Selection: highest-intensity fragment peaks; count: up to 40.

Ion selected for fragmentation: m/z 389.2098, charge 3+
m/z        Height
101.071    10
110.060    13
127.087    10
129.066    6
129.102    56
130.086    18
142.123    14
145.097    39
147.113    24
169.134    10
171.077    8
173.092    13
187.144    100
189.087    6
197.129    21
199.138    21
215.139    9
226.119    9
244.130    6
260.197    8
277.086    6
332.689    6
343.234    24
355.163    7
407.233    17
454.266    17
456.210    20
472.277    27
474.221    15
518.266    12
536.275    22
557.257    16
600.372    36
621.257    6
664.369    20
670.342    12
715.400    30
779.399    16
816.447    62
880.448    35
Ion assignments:
y(1) +K: 147.113
y(2) +L: 260.197
y(3) +M[Oxidation]: 407.233
y(4) +E: 536.275
y(5) +K: 664.369
y(5)^2: 332.689
y(6) +D: 779.399
y(7) +T: 880.448
b(2) +AT: 173.092
y(1)-H2O: 129.102
y(1)-NH3: 130.086
y(3)-CH4SO: 343.234
y(4)-CH4SO: 472.277
y(4)-H2O: 518.266
y(5)-CH4SO: 600.372
y(6)-CH4SO: 715.400
y(7)-CH4SO: 816.447
a(2): 145.097
internal TDKE: 474.221
Leading candidate: ATITDKEM[Oxidation]LK
Certainty: very strong
Precursor error: +1.3 ppm | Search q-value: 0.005 | Organism: Homo sapiens | Measured neutral mass: 1164.608 Da | Order not fixed by the main ion series: A1-T2

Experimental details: The sample was prepared from Homo sapiens. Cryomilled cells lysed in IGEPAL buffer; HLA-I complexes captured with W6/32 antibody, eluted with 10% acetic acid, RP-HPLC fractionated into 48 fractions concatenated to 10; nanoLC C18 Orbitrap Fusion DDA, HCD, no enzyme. Prep note: protease digestion skipped. Instrument used: Orbitrap Fusion.